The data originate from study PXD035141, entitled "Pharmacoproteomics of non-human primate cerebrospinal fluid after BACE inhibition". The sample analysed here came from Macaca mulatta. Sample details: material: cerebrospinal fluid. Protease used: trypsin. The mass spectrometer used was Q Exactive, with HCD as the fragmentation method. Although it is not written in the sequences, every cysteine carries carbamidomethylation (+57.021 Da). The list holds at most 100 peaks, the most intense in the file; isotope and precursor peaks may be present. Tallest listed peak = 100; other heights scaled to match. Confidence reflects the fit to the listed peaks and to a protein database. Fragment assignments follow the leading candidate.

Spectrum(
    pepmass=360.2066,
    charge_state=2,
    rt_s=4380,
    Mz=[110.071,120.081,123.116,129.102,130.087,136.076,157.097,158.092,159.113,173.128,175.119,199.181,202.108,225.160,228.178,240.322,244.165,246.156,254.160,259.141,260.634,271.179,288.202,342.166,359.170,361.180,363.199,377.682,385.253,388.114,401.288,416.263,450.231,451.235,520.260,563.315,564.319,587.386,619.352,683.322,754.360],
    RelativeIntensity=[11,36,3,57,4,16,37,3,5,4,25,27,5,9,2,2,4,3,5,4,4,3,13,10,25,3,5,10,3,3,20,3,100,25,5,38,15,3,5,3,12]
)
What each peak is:
- 175.119: y1+
- 363.199: y3+
- 563.315: y5+
- 157.097: b2+
- 158.092: y1-NH3+
- 259.141: y2-NH3+
- 129.102: a2+
- 564.319: y5+ M+1
Candidates, best first:
1) GVSLSTR, probability 0.45
2) GVLSSTR, probability 0.30